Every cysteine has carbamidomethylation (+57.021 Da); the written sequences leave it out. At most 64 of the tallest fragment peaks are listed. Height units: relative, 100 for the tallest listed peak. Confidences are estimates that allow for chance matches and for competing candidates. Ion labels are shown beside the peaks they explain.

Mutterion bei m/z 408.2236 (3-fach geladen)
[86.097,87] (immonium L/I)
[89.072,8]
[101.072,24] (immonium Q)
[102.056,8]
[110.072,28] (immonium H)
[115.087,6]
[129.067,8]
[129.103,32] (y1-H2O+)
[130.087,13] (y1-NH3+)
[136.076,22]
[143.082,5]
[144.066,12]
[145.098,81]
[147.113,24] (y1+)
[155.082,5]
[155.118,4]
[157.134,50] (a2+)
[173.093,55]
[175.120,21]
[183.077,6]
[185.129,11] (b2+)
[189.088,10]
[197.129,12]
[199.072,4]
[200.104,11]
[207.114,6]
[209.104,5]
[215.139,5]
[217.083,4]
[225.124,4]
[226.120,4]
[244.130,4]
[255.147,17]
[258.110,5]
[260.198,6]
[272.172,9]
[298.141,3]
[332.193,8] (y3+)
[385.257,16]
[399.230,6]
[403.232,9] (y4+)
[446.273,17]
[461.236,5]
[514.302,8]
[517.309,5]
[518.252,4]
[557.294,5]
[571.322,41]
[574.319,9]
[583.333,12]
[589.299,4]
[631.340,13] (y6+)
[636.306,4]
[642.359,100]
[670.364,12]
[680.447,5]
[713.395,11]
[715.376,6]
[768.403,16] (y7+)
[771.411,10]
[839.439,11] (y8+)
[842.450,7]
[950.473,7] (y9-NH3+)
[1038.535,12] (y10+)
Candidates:
1. ALAQAHLDAGQK, secure, 99%
Share of listed intensity explained: 35% | Protein's organism: Streptomyces rimosus

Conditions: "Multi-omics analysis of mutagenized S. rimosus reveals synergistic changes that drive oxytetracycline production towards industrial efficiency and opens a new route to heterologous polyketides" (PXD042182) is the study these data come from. Sample organism: Streptomyces rimosus subsp. rimosus. The sample: material: cells. Digested with trypsin. Acquisition was done on Q Exactive HF. The peak lists were processed by MaxQuant, which moves fragments of known charge to their 1+ m/z.